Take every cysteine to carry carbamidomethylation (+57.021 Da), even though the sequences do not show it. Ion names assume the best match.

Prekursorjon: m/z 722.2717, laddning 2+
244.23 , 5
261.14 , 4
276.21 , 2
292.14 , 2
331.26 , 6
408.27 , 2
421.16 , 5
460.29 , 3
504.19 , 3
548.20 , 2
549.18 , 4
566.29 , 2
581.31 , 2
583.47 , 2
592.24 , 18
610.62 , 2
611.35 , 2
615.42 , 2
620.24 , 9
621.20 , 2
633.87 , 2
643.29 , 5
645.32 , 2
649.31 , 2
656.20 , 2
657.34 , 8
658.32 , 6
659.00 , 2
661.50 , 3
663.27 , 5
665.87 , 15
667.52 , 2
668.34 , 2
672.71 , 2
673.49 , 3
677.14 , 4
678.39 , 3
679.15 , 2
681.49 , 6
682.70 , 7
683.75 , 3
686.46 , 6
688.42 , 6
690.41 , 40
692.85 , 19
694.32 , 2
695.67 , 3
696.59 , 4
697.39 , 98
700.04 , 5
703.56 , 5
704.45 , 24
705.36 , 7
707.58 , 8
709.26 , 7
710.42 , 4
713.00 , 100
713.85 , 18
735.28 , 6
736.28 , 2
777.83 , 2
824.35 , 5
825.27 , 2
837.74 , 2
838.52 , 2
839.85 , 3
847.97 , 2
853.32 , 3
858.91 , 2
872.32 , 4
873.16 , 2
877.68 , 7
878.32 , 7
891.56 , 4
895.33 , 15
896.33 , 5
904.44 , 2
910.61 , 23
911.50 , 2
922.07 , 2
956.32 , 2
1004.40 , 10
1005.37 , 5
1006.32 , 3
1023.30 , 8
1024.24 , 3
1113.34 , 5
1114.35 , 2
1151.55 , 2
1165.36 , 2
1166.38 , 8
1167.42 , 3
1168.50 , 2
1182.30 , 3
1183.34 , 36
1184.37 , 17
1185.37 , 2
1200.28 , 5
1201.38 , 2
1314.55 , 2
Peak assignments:
m/z 244.23: y2+ +PK
m/z 331.26: y3+ +S
m/z 460.29: y4+ +E
m/z 620.24: y5+ +C
m/z 735.28: y6+ +D
m/z 895.33: y7+ +C
m/z 1023.30: y8+ +Q
m/z 1183.34: y9+ +C
m/z 592.24: y9++
m/z 665.87: y10++ +M(+15.99)
m/z 261.14: b2+ +LM(+15.99)
m/z 421.16: b3+ +C
m/z 549.18: b4+ +Q
m/z 709.26: b5+ +C
m/z 824.35: b6+ +D
m/z 1113.34: b8+ +CE
m/z 1200.28: b9+ +S
m/z 878.32: y7-NH3+
m/z 1165.36: y9-H2O+
m/z 1166.38: y9-NH3+
m/z 1182.30: b9-H2O+
m/z 956.32: a7+
m/z 713.00: precursor-H2O++
m/z 621.20: y5+ iso1
m/z 710.42: b5+ iso1
m/z 736.28: y6+ iso1
m/z 825.27: b6+ iso1
m/z 896.33: y7+ iso1
m/z 1024.24: y8+ iso1
m/z 1114.35: b8+ iso1
m/z 1167.42: y9-NH3+ iso1
m/z 1184.37: y9+ iso1
m/z 1201.38: b9+ iso1
Assignment: LM(+15.99)CQCDCESPK
Reliability: firm
PTMs: oxidation on M2
Calculated monoisotopic mass: 1442.5298 Da
Mass error: -0.7 ppm
Cleavages seen: 9 of 10
Neutral mass: 1442.529 Da
Stretches of unproven order: P10-K11

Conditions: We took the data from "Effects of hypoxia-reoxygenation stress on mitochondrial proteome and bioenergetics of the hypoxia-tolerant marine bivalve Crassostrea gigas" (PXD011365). Sample origin: Magallana gigas. Sample details: material: gill mitochondria; extract: phosphoprotein-enriched mitochondrial proteins. The proteins underwent trypsin digestion. The fragment scans are low resolution (about ±0.5 m/z).